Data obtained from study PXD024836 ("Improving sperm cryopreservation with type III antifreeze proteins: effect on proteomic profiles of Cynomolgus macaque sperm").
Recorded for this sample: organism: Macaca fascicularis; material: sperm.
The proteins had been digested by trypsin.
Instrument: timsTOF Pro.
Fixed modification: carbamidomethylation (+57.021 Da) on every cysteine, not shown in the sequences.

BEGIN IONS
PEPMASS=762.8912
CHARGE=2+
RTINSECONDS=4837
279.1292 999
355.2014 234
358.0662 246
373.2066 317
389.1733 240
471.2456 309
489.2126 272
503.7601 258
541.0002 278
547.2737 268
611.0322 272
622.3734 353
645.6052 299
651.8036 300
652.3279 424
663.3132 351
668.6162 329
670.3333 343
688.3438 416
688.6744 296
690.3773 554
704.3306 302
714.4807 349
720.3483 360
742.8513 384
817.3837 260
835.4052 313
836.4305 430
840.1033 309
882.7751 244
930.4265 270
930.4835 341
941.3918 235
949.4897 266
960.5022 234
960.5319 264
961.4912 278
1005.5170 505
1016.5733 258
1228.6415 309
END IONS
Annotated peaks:
279.1292	y2
690.3773	y6
688.3438	b7
835.4052	b8
1005.5170	b10
670.3333	b7-H2O
930.4835	b9-H2O
1228.6415	b12-H2O
Proposed peptides:
#1 TALLSDSFLGLQPY (confidence 85%)
PTMs: none | Elemental formula: C71H109N15O22 | Theoretical neutral mass: 1523.7872 Da | Error: -12.7 ppm | Matched intensity: 28% | Backbone bonds with an ion: 4 of 13 | Observed mass: 1523.768 Da | Peptide ends: one end was not made by the enzyme | Order taken from the database: T1-S7, L9-G10, L11-Q12, P13-Y14